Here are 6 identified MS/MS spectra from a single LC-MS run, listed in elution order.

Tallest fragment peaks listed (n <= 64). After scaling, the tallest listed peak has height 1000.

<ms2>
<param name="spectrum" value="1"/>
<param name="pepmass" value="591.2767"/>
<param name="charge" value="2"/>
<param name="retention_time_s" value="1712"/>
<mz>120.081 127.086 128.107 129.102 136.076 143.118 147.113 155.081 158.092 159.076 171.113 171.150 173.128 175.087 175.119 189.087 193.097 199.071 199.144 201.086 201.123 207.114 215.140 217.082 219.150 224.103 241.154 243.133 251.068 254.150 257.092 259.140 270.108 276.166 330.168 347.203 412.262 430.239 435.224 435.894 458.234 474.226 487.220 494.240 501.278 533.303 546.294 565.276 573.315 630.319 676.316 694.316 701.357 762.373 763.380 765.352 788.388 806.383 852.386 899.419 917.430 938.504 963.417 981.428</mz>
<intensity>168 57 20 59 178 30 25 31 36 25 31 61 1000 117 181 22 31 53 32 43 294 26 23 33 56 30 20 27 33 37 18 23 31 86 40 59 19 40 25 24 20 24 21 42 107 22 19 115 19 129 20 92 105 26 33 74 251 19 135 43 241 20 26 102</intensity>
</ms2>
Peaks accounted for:
ion	m/z
y1-NH3	158.092
SA internal	159.076
a2	173.128
y1	175.119
ES-CO internal	189.087
ES-H2O internal	199.071
AE internal	201.086
b2	201.123
LE-CO internal	215.140
ES internal	217.082
LE internal	243.133
y2-NH3	259.140
y2	276.166
b3	330.168
y3	347.203
y4-CH4SO	430.239
y4	494.240
y5-CH4SO	501.278
y5	565.276
y6-CH4SO	630.319
y6	694.316
y7-CH4SO	701.357
y7	765.352
y8-CH4SO	788.388
y8	852.386
y9-CH4SO	917.430
y9-H2O	963.417
y9	981.428
Peptide call: SLESAEAM(+15.99)ATR (almost certain, 99%)
PTMs: oxidation on M8

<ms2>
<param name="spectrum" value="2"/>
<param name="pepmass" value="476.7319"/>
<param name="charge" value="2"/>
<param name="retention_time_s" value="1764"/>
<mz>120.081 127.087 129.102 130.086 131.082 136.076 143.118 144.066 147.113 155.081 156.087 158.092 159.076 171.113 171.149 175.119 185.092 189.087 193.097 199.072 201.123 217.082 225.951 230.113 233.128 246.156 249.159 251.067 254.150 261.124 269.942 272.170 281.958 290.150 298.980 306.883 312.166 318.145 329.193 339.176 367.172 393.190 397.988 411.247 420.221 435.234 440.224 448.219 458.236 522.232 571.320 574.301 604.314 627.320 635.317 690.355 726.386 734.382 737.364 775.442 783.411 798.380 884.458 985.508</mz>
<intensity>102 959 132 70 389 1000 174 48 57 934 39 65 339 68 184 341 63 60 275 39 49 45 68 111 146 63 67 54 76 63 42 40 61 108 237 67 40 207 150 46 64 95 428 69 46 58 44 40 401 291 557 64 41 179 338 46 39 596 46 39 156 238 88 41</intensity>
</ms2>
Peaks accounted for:
ion	m/z
a2	127.087
imm. Y	136.076
b2	155.081
y1-NH3	158.092
y1	175.119
PY-CO internal	233.128
y2	246.156
PY internal	261.124
a3	290.150
b3	318.145
y3-CH4SO	329.193
y3	393.190
y7++	448.219
y4-CH4SO	458.236
y4	522.232
y5-CH4SO	571.320
y5	635.317
y6-CH4SO	734.382
y6	798.380
Peptide call: GPYLEM(+15.99)AR (almost certain, 99%)
PTMs: oxidation on M6
Probable second peptide in the scan: SAAVDTTGVSEHVR, charge 3, m/z 476.91; its peaks: b2 159.076, b3 230.113, y3 411.247, y5 627.320, y6 726.386, y7 783.411, y8 884.458, y9 985.508

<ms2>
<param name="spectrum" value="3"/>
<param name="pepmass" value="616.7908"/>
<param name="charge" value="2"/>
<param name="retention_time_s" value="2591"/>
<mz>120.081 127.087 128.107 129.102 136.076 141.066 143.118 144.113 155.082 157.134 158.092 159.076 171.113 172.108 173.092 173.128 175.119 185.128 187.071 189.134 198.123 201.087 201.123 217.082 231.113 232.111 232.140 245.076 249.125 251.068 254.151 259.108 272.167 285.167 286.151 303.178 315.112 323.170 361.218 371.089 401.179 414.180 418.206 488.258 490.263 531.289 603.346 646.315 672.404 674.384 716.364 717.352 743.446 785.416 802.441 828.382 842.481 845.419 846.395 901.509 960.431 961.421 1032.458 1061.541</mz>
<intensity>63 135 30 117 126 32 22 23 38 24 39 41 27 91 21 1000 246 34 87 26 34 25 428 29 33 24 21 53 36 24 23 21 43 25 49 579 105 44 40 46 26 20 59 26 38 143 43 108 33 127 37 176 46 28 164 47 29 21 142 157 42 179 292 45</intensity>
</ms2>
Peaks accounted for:
ion	m/z
LA-CO internal	157.134
y1-NH3	158.092
AD-CO internal	159.076
EA-CO internal	173.092
a2	173.128
y1	175.119
LA internal	185.128
AD internal	187.071
EA internal	201.087
b2	201.123
DE-CO internal	217.082
DE internal	245.076
b3-H2O	254.151
y2-H2O	285.167
y2-NH3	286.151
y2	303.178
y3-NH3	401.179
y3	418.206
y4	531.289
y5	646.315
y6	717.352
y7-H2O	828.382
y7	846.395
y8	961.421
y9	1032.458
Peptide call: SLADEADIDQR (almost certain, 99%)
PTMs: none

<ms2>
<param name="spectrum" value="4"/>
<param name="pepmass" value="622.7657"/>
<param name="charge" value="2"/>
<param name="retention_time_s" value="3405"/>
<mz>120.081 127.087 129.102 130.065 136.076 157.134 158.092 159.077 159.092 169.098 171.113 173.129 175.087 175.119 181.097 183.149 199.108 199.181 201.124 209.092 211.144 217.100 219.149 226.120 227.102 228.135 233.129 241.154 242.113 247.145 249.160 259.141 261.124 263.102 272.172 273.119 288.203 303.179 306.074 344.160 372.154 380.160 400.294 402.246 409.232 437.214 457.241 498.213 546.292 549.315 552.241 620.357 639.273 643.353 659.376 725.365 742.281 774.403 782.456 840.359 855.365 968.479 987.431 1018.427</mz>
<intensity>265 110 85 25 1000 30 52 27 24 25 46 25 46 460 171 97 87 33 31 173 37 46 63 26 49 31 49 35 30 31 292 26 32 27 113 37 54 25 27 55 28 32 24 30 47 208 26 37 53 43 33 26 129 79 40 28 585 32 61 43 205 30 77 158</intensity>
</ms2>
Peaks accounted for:
ion	m/z
imm. F	120.081
imm. Y	136.076
y1-NH3	158.092
y1	175.119
a2	199.108
b2-H2O	209.092
IC internal	217.100
b2	227.102
PY-CO internal	233.129
PY internal	261.124
DF internal	263.102
y2-NH3	273.119
CSD internal	306.074
b3-H2O	372.154
YIC internal	380.160
y3	437.214
y4	552.241
y5	639.273
y6	742.281
y7	855.365
y8	1018.427
Peptide call: EPYICSDFDR (highly likely, 90%)

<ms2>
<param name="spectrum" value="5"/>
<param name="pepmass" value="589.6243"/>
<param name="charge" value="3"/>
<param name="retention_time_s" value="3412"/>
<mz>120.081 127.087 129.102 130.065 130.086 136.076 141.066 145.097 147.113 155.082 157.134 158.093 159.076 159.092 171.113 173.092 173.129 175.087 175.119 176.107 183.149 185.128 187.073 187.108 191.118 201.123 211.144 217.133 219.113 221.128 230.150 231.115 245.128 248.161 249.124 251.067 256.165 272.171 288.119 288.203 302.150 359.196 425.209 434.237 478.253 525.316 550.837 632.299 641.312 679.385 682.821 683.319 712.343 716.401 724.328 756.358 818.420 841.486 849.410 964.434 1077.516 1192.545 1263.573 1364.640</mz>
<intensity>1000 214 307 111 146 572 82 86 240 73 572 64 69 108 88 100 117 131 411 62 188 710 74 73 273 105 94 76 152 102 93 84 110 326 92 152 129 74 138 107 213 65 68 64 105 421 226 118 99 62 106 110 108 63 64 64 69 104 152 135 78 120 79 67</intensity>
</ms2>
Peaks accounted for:
ion	m/z
imm. F	120.081
y1-H2O	129.102
y1-NH3	130.086
imm. Y	136.076
TA-CO internal	145.097
y1	147.113
TA-H2O internal	155.082
a2	157.134
AD-CO internal	159.076
TA internal	173.092
b2	185.128
AD internal	187.073
AF-CO internal	191.118
AF internal	219.113
FT-CO internal	221.128
y2-H2O	230.150
y4-NH3++	231.115
y2	248.161
FT internal	249.124
b3	256.165
TAD internal	288.119
y3-H2O	359.196
y7++	425.209
y4	478.253
y11++	632.299
y5	641.312
y12++	682.821
y12++ isotope	683.319
y6	712.343
y13++	756.358
y7	849.410
y8	964.434
y9	1077.516
y10	1192.545
y11	1263.573
y12	1364.640
Peptide call: IAAFTADLDHAYTETK (almost certain, 99%)
PTMs: none

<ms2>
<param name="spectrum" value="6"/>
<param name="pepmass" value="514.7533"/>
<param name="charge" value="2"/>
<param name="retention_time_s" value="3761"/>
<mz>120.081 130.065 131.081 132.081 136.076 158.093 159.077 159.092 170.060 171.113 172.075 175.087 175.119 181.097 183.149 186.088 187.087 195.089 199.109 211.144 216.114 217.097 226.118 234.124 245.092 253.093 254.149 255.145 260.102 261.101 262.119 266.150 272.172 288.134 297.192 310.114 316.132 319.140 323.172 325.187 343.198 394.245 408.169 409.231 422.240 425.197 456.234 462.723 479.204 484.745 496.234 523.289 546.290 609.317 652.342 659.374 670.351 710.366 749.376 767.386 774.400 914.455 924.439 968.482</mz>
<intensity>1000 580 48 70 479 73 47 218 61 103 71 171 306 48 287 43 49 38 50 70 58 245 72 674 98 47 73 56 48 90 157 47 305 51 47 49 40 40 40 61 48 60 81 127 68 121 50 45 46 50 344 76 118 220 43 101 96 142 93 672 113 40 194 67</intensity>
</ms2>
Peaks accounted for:
ion	m/z
imm. F	120.081
GT-CO internal	131.081
y1-NH3	158.093
GT internal	159.077
y1	175.119
a2	234.124
b2-NH3	245.092
y2-NH3	261.101
b2	262.119
b3	319.140
GTLA internal	343.198
y3-NH3	408.169
y3	425.197
y4-NH3	479.204
y4	496.234
y5	609.317
y6	710.366
y7-H2O	749.376
y7	767.386
y8	914.455
Peptide call: NFGTLAFCR (highly likely, 90%)

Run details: enzyme=trypsin.